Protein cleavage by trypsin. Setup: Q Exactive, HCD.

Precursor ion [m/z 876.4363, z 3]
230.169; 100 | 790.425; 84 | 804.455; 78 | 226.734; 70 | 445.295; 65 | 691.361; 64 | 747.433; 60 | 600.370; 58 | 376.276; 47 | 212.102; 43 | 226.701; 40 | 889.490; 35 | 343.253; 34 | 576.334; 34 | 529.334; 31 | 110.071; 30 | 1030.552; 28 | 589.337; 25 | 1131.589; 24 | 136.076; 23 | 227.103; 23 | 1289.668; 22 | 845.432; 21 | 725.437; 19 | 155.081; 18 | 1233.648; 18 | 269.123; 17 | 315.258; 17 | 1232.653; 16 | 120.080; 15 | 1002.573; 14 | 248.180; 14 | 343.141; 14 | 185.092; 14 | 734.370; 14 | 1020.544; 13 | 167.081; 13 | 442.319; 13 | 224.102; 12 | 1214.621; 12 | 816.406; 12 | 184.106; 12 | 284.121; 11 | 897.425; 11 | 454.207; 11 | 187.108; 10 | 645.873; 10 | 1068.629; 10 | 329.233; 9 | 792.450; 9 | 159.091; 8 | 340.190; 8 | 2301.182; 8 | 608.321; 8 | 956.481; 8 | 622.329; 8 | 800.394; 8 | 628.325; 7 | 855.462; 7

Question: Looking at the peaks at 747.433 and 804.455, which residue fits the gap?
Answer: They sit 57.022 apart, and that matches glycine (G) (residue mass 57.021).

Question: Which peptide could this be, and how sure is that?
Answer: (+229.16)-IWAFGPETTGPNMVVDM(+15.99)C(+57.02)K(+229.16)
Reliability: confident, 98%

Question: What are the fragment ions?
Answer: Imm-F (120.080); Imm-W (159.091); intact tag (230.169); internal GPN (269.123); internal GPE (284.121); a1 (315.258); internal PNM (343.141); b1 (343.253); y1 (376.276); b2 (529.334); b3 (600.370); y4-CH4SO (734.370); b4 (747.433); b5 (804.455); y5 (897.425); b7 (1030.552); b8 (1131.589); b9-H2O (1214.621); b9 (1232.653); b9 M+1 (1233.648); b10 (1289.668)

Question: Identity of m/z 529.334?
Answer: That peak, m/z 529.334, is b2: the first 2 residues (IW), charge 1+.

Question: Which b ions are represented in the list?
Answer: b1, b2, b3, b4, b5, b7, b8, b9 and b10.

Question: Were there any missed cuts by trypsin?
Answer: Count: 0.